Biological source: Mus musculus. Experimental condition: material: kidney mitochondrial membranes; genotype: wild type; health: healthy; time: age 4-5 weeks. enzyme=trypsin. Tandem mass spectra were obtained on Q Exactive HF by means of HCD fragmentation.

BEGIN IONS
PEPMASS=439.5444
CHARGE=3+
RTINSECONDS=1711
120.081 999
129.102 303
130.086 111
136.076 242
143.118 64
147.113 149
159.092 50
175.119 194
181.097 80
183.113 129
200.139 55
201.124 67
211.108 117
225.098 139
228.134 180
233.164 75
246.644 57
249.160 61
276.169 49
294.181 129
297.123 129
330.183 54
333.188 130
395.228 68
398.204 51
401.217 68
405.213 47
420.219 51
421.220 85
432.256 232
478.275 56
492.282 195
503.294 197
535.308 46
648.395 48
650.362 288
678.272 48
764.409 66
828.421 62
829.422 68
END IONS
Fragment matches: y(1) at 147.113 | y(2) at 294.181 | y(3) at 395.228 | y(4) at 492.282 | y(4) 2+ at 246.644 | b(6) at 678.272 | y(1)-H2O at 129.102 | y(1)-NH3 at 130.086 | y(2)-H2O at 276.169 | b(4)-CH4SO at 398.204 | immonium F at 120.081
Candidates:
1. KGEM(ox)DTFPTFK: 99%
Elemental formula: C59H89N13O19S
Calculated monoisotopic mass: 1315.6118 Da
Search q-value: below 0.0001
Source protein: ATP synthase peripheral stalk subunit F6, mitochondrial (Atp5pf, P97450)
Residues: 84-94
Protein's organism: Mus musculus
Stretches of unproven order: K1-T6